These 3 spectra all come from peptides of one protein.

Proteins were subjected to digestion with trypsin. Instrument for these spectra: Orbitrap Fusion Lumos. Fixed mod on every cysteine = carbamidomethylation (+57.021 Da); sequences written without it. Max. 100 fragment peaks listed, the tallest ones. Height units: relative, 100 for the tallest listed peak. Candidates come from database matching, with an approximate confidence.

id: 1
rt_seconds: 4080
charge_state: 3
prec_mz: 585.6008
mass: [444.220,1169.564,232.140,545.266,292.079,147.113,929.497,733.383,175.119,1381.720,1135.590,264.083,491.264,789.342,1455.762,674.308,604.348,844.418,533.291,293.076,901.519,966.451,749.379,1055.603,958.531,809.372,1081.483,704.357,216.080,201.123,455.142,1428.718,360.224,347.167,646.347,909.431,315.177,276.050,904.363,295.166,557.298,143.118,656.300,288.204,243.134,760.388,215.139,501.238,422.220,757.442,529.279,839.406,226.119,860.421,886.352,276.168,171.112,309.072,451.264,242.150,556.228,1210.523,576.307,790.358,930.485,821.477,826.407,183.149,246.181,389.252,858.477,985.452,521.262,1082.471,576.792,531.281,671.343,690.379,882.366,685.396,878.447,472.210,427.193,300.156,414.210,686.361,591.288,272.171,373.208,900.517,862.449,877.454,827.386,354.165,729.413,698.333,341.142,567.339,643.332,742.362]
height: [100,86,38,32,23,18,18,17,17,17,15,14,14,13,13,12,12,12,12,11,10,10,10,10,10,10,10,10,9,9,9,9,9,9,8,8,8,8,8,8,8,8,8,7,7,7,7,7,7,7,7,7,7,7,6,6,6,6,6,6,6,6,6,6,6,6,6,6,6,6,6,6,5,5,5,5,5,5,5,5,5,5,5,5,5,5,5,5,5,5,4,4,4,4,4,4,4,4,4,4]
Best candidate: FKIGEEFDDETPDGR
Assignment confidence: confident
Interpreted peaks:
175.119,y1
232.140,y2
276.168,b2
300.156,internal IGE
347.167,y3
389.252,b3
427.193,y4-NH3
444.220,y4
545.266,y5
674.308,y6
704.357,b6
789.342,y7
886.352,y8-H2O
904.363,y8
966.451,b8
1081.483,b9
1210.523,b10

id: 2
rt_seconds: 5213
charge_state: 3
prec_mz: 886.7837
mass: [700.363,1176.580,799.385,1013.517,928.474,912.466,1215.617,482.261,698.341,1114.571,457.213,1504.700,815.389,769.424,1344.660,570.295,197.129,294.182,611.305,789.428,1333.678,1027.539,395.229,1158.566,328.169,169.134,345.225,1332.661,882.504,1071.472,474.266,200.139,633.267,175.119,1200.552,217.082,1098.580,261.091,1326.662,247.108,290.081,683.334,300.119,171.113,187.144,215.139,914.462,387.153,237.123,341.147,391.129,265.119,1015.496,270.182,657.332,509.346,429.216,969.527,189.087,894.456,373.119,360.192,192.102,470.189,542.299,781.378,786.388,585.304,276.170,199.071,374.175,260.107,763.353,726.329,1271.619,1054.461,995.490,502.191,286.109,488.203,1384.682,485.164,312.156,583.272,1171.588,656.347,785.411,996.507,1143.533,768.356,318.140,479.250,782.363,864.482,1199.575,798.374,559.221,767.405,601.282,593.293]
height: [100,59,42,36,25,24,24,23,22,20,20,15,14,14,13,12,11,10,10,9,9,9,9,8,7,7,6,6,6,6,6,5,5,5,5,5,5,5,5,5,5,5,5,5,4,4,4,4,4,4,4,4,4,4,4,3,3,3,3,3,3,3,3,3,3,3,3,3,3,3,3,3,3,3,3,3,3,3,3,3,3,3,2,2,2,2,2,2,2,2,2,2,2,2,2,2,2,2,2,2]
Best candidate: LAKPVMELSENNGVYTLTSESTFK
Assignment confidence: confident
Interpreted peaks:
197.129,b4-NH3²⁺
276.170,y2-H2O
294.182,y2
328.169,internal PVM
374.175,internal MEL
395.229,y3
457.213,internal PVME
479.250,internal YTLT
482.261,y4
509.346,b5
570.295,internal PVMEL
593.293,y5-H2O
611.305,y5
657.332,internal PVMELS
698.341,y6
769.424,b7
781.378,y7-H2O
782.363,y7-NH3
799.385,y7
882.504,b8
894.456,y8-H2O
912.466,y8
1013.517,y9
1098.580,b10
1158.566,y10-H2O
1176.580,y10
1326.662,b12
1332.661,y12

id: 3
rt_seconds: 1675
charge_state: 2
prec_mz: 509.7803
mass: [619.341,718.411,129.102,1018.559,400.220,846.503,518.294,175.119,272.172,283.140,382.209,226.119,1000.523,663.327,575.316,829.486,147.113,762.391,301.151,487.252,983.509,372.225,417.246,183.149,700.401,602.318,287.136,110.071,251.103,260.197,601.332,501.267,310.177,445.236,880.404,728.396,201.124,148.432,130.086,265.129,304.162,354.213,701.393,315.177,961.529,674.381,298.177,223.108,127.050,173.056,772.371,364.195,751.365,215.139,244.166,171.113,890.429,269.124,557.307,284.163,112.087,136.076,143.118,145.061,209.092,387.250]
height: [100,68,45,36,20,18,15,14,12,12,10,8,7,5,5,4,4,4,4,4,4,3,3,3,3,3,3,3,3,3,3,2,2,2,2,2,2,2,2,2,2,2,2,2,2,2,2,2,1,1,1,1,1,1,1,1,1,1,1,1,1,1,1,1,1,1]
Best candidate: GDKVTTIER
Assignment confidence: confident
Interpreted peaks:
112.087,immonium R-NH3
145.061,a2
173.056,b2
175.119,y1
201.124,internal VT
215.139,internal TI
283.140,b3-H2O
287.136,y2-NH3
301.151,b3
304.162,y2
310.177,y5²⁺
372.225,a4
382.209,b4-H2O
400.220,b4
417.246,y3
501.267,b5
518.294,y4
601.332,y5-H2O
602.318,b6
619.341,y5
700.401,y6-H2O
718.411,y6
829.486,y7-NH3
846.503,y7
961.529,y8
1018.559,p

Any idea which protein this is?
Fatty acid-binding protein, muscle (g.19234, A0A1B6FBH7, Cuerna arida).

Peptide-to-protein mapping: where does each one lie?
LAKPVMELSENNGVYTLTSESTFK (70-93), FKIGEEFDDETPDGR (99-113), GDKVTTIER (132-140).

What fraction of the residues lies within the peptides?
They account for 48 of the protein's 165 residues (29%).